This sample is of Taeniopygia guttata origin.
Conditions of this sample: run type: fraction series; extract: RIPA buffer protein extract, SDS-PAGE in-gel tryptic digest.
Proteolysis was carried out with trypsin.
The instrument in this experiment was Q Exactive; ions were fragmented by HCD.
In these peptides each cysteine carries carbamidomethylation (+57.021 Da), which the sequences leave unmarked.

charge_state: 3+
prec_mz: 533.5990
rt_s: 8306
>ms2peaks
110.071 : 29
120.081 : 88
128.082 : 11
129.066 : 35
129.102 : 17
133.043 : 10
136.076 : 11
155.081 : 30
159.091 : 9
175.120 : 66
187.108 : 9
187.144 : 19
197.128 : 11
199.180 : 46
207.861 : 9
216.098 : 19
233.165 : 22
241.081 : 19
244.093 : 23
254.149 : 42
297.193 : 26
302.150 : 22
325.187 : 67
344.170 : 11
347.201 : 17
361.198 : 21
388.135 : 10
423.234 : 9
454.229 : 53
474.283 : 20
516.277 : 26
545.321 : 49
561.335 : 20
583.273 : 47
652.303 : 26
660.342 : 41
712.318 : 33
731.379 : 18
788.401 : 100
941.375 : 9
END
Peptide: [Delta:H(2)C(2)]-LGGAEEEVGADALWR
Reliability: 90%
Next best: none
PTMs: an acetaldehyde adduct on the N-terminus; Intensity explained: 59%; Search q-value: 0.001; Protein: Hemoglobin alpha, subunit D (HBAD, A0A674HCY7); Location: 17-31; Stretches of unproven order: L1-G2
Peak assignments: 175.120 (y1) | 361.198 (y2) | 474.283 (y3) | 545.321 (y4) | 660.342 (y5) | 731.379 (y6) | 788.401 (y7) | 197.128 (b2) | 254.149 (b3) | 325.187 (b4) | 454.229 (b5) | 583.273 (b6) | 712.318 (b7) | 344.170 (y2-NH3) | 297.193 (a4) | 129.066 (int(GA)) | 244.093 (int(GAD)) | 388.135 (int(EEE)) | 159.091 (imm. W)